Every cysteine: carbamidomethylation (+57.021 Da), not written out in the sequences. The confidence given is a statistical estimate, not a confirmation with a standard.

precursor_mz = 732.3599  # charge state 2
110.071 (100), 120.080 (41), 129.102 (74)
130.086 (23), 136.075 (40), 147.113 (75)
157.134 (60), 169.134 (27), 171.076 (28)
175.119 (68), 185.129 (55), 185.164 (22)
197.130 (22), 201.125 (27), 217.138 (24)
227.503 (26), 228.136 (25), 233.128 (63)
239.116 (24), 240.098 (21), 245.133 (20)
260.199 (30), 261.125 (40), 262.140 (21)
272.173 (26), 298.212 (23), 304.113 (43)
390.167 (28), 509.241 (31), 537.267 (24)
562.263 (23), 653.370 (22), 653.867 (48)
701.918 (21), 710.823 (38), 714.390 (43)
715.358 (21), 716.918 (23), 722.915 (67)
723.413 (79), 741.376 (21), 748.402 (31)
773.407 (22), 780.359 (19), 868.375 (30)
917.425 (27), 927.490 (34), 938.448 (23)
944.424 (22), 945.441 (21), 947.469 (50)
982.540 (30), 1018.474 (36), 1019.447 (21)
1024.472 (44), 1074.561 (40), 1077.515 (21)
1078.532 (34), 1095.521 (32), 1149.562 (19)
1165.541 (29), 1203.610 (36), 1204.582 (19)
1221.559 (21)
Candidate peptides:
1. PYEFSVEHQSLK: 0.99
Modified residues: none | Formula: C67H98N16O21 | Calculated monoisotopic mass: 1462.7092 Da | Precursor error: -2.7 ppm | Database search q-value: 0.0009 | Protein match: Desmoglein 3 (DSG3, E1BM91) | Order not fixed by the main ion series: P1-Y2, S5-S10
Interpreted peaks:
immonium H	110.071
immonium F	120.080
y1-H2O	129.102
y1-NH3	130.086
immonium Y	136.075
y1	147.113
a2	233.128
y2	260.199
b2	261.125
b3	390.167
y8	927.490
y9	1074.561
y10	1203.610

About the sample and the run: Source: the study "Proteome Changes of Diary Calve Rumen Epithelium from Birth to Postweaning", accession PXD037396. Organism(s): Bos taurus. Experimental condition: strain: Holstein; material: rumen epithelium. The protease used was trypsin. The spectra come from Q Exactive HF, and fragmentation was by HCD.